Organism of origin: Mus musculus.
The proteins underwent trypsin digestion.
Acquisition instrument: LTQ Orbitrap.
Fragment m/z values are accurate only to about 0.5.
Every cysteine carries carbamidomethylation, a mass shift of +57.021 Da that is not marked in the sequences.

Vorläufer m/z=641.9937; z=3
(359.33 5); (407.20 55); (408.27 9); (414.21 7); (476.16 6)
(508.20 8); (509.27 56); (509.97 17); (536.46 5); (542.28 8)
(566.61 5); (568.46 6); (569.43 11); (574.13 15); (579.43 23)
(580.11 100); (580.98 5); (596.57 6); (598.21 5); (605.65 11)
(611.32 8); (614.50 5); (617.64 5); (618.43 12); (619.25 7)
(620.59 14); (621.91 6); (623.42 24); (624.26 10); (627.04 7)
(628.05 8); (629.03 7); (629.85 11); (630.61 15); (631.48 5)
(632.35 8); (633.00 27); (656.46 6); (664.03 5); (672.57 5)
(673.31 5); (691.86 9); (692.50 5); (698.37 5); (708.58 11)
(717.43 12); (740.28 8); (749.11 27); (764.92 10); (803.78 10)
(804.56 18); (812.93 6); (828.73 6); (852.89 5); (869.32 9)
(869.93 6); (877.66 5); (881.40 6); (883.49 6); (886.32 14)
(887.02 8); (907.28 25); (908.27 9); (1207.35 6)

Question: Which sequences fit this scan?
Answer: ADLQNHLDTAQHALQDK[Label:13C(6)] (secure)

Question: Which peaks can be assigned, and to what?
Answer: 359.33 y6 2+ | 509.27 y4 | 542.28 b5 | 580.11 y5 or y15 3+ | 618.43 y16 3+ | 623.42 y11 2+ | 691.86 y12 2+ | 708.58 b13 2+ | 717.43 y6 | 749.11 y13 2+ | 764.92 b14 2+ | 812.93 y14 2+ | 869.32 y15 2+ | 886.32 b16 2+ | 907.28 b8 | 908.27 b8 13C | 1207.35 b11